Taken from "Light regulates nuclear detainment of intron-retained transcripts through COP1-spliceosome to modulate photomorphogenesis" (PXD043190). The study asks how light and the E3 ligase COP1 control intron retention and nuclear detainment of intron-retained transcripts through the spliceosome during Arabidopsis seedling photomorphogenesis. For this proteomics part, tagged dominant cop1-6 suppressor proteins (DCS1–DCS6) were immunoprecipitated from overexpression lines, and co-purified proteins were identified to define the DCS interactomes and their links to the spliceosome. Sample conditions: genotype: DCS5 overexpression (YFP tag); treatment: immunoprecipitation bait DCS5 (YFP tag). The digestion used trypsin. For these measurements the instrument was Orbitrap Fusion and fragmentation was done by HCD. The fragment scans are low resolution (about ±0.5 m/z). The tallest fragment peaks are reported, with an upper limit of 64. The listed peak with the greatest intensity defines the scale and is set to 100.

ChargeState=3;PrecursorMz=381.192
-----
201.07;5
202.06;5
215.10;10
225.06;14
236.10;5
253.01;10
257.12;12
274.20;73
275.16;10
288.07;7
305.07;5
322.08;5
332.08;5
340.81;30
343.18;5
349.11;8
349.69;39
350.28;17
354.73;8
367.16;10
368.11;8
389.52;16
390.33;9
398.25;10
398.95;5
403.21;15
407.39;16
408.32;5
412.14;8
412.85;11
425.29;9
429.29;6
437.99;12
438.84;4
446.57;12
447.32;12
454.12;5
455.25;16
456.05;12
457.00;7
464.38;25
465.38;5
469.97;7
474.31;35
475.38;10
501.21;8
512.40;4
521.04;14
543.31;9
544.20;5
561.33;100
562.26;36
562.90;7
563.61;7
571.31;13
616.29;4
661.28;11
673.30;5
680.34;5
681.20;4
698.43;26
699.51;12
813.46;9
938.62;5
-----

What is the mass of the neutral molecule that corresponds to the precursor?
1140.554 Da, where the mass equals 3 times (m/z − 1.00728).

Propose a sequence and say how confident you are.
TLNDHSAEVR - 0.99

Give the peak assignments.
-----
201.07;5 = unassigned
202.06;5 = unassigned
215.10;10 = b2
225.06;14 = unassigned
236.10;5 = unassigned
253.01;10 = unassigned
257.12;12 = unassigned
274.20;73 = y2
275.16;10 = unassigned
288.07;7 = unassigned
305.07;5 = unassigned
322.08;5 = unassigned
332.08;5 = unassigned
340.81;30 = y6-H2O++
343.18;5 = unassigned
349.11;8 = unassigned
349.69;39 = y6++
350.28;17 = unassigned
354.73;8 = unassigned
367.16;10 = unassigned
368.11;8 = unassigned
389.52;16 = unassigned
390.33;9 = unassigned
398.25;10 = y7-H2O++
398.95;5 = unassigned
403.21;15 = y3
407.39;16 = y7++
408.32;5 = unassigned
412.14;8 = unassigned
412.85;11 = unassigned
425.29;9 = unassigned
429.29;6 = unassigned
437.99;12 = unassigned
438.84;4 = unassigned
446.57;12 = unassigned
447.32;12 = unassigned
454.12;5 = unassigned
455.25;16 = y8-H2O++
456.05;12 = unassigned
457.00;7 = unassigned
464.38;25 = y8++
465.38;5 = unassigned
469.97;7 = unassigned
474.31;35 = y4
475.38;10 = y4 M+1
501.21;8 = unassigned
512.40;4 = unassigned
521.04;14 = y9++
543.31;9 = y5-H2O
544.20;5 = unassigned
561.33;100 = y5
562.26;36 = y5 M+1
562.90;7 = unassigned
563.61;7 = unassigned
571.31;13 = unassigned
616.29;4 = unassigned
661.28;11 = unassigned
673.30;5 = unassigned
680.34;5 = y6-H2O
681.20;4 = unassigned
698.43;26 = y6
699.51;12 = y6 M+1
813.46;9 = y7
938.62;5 = unassigned
-----

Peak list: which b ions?
b2.

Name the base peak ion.
The identity of the m/z 561.33 peak is y5: the last 5 residues (SAEVR), charge 1+.